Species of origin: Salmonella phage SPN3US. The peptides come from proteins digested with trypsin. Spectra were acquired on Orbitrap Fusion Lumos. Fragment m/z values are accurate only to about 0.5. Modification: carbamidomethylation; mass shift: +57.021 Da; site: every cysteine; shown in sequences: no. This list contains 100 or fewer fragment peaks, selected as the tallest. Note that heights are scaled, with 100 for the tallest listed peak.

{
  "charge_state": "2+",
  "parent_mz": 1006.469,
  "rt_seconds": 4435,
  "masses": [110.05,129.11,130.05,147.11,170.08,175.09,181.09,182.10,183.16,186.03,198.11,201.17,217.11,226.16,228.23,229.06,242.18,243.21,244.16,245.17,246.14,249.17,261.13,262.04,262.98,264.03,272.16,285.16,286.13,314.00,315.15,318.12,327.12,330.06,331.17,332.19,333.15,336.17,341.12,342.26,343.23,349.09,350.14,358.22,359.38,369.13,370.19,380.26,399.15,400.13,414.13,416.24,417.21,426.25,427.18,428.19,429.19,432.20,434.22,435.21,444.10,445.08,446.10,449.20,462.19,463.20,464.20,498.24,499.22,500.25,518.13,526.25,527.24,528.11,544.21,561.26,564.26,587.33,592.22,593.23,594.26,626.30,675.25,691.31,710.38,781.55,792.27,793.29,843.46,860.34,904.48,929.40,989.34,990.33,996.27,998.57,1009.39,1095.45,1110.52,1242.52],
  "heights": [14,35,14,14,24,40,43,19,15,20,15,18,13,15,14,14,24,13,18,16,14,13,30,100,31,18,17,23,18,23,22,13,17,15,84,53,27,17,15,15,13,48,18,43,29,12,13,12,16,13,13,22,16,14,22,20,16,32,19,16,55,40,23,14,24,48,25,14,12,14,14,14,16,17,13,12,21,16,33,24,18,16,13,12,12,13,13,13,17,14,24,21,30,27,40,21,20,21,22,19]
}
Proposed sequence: NM[Oxidation]SIVENTVTDTVEMANK 99%
Formula: C81H138N22O33S2; Bond coverage: 11 of 17; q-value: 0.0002; Neutral mass: 2010.923 Da; Order not fixed by the main ion series: N1-M2, E6-D11
Peak annotations: 129.11 y1-H2O, 147.11 y1, 261.13 y2, 262.04 b2, 331.17 b3-H2O, 332.19 y3, 349.09 b3, 434.22 a4, 444.10 b4-H2O, 462.19 b4, 463.20 y4, 544.21 b5-NH3, 561.26 b5, 592.22 y5, 691.31 y6, 792.27 y7